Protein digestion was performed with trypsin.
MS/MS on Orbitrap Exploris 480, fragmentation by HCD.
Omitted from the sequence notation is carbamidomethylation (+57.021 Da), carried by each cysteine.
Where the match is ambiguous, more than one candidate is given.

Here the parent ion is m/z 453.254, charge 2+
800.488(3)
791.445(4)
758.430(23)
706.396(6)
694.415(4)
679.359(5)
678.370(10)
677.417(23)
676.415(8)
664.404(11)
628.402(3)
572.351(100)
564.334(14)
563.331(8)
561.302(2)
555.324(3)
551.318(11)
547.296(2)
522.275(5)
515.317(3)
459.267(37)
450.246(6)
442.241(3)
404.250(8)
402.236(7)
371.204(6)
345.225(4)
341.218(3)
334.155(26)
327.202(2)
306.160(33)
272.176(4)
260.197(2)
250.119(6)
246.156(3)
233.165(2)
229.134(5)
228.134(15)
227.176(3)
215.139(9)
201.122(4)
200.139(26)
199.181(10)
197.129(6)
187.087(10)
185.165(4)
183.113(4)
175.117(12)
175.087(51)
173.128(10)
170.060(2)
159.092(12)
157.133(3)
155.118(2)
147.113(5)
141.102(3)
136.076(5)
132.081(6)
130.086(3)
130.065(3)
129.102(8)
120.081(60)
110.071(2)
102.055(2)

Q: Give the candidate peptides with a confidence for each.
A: FWINVAR
Confidence: 99%

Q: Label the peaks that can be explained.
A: 120.081: immonium F | 159.092: immonium W | 175.117: y1 | 246.156: y2 | 306.160: a2 | 327.202: int(INV) | 334.155: b2 | 345.225: y3 | 371.204: y6-NH3 2+ | 442.241: y4-NH3 | 459.267: y4 | 555.324: y5-NH3 | 572.351: y5 | 758.430: y6
Probable co-eluting peptide: NIIIGFAR/2 at m/z 452.27, with 228.134: b2 | 341.218: b3 | 450.246: y4 | 563.331: y5 | 676.415: y6